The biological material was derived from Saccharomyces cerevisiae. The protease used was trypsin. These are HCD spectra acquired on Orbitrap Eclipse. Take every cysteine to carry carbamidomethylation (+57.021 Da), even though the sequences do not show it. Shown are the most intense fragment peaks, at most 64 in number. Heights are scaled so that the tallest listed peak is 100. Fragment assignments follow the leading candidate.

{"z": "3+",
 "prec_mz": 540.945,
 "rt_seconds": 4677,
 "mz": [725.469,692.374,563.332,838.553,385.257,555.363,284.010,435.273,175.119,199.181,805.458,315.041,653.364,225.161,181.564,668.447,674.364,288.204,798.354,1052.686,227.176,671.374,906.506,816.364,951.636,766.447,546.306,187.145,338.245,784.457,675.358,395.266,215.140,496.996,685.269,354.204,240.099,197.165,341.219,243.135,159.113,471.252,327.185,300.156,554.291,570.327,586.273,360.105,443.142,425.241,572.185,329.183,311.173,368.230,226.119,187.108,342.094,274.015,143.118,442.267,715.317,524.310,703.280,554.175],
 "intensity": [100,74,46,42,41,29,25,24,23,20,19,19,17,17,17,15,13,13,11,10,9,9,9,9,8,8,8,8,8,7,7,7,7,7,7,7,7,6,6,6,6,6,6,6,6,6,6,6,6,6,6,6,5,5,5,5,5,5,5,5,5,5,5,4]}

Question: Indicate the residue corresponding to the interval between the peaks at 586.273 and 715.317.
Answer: Here the gap is 129.044, a match for glutamate (E) with its residue mass of 129.043.

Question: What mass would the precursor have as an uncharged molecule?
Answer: It comes to 1619.813 Da, via (m/z − 1.00728) × 3.

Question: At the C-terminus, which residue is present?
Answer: Arginine (R).

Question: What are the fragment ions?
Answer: y1+ (175.119); a2+ (199.181); b2+ (227.176); y2+ (288.204); int(EDD-H2O) (342.094); int(EDD) (360.105); y3+ (435.273); y4-NH3+ (546.306); y4+ (563.332); b5+ (586.273); y5-H2O+ (674.364); y5+ (692.374); b6+ (715.317); b7-H2O+ (798.354); y6+ (805.458); b7+ (816.364); y7+ (906.506)

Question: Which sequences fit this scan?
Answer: LLEDDETLEQFLR
Confidence: almost certain, 99%

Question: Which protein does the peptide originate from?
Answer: Fimbrin (SAC6, P32599), residues 274 to 286.